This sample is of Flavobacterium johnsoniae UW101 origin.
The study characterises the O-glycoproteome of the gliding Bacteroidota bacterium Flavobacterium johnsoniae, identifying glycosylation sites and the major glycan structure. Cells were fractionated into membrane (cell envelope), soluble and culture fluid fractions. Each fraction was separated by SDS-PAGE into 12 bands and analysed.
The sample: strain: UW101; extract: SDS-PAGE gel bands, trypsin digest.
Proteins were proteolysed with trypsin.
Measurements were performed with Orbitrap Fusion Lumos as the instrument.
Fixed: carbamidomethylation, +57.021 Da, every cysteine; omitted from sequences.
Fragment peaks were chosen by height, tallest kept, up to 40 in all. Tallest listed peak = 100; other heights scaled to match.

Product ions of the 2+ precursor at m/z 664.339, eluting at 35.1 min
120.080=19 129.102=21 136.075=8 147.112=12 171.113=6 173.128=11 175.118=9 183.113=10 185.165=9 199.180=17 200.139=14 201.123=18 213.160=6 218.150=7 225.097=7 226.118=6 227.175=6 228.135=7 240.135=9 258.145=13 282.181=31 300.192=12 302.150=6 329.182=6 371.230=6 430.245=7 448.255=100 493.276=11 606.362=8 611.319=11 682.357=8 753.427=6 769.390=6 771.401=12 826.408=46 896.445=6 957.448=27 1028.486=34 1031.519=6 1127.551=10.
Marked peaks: 147.112 y1 +K, 448.255 y4 +PGF, 611.319 y5 +Y, 682.357 y6 +A, 769.390 y7 +S, 826.408 y8 +G, 957.448 y9 +M, 1028.486 y10 +A, 1127.551 y11 +V, 201.123 b2 +LS, 300.192 b3 +V, 371.230 b4 +A, 129.102 y1-H2O, 430.245 y4-H2O, 183.113 b2-H2O, 282.181 b3-H2O, 173.128 a2, 171.113 internal-VA, 240.135 internal-SVA-H2O, 258.145 internal-SVA, 302.150 internal-VAM, 120.080 immonium F, 136.075 immonium Y
What it could be:
1. LSVAMGSAYPGFK [99%]
Calculated mass: 1326.6642 Da | Cleavages seen: 9 of 12 | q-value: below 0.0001 | Residues whose order the peaks leave open: L1-S2, P10-F12